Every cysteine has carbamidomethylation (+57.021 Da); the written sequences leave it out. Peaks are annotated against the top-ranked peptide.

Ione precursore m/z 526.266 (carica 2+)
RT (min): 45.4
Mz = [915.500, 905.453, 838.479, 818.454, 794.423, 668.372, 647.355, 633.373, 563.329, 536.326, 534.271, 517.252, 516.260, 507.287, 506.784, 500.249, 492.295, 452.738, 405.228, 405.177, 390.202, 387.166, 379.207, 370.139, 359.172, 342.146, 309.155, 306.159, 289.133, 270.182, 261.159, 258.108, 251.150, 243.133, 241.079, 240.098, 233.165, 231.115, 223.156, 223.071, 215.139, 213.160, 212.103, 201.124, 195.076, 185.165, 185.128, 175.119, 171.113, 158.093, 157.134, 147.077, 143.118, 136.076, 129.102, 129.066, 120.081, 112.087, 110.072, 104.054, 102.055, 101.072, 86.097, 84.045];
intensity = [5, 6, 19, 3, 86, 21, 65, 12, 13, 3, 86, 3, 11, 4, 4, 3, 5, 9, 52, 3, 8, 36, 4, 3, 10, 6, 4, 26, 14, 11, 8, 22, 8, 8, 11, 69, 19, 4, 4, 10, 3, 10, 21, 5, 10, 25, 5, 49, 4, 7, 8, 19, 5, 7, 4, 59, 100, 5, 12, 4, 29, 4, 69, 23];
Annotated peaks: y1 = 175.119, y2 = 306.159, y3 = 405.228, y4 = 534.271, y5 = 647.355, y6 = 794.423, b2 = 258.108, b3 = 405.177, y1-NH3 = 158.093, y2-NH3 = 289.133, y4-H2O = 516.260, y7-NH3 = 905.453, y7-H2O++ = 452.738, b2-H2O = 240.098, b2-NH3 = 241.079, b3-H2O = 387.166, b4-H2O = 500.249, a1 = 102.055, int(LE-CO) = 215.139, int(VM) = 231.115, int(FL-CO) = 233.165, int(LE) = 243.133, int(FL) = 261.159, int(FLE) = 390.202, Imm-E-H2O = 84.045, Imm-L/I = 86.097, Imm-Q = 101.072, Imm-M = 104.054, Imm-R-NH3 = 112.087, Imm-F = 120.081
Proposed peptides:
  EQFLEVMR	99%
Mods: none
Elemental formula: C46H74N12O14S
Monoisotopic mass: 1050.5168 Da
Cleavages seen: 6 of 7
Order not fixed by the main ion series: E1-Q2
Probable second peptide in the scan: HLAGIAPPNAPFTIR, charge 3, m/z 525.63; its peaks: b2 = 251.150, b4 = 379.207, b5 = 492.295, b6 = 563.329, y5 = 633.373, y7 = 818.454, y8 = 915.500

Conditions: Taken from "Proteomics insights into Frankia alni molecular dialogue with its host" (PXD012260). The biological source of the sample is Frankia alni ACN14a. Sample conditions: strain: ACN14a. Enzyme used for proteolysis: trypsin. The experiment used Q Exactive as its mass spectrometer.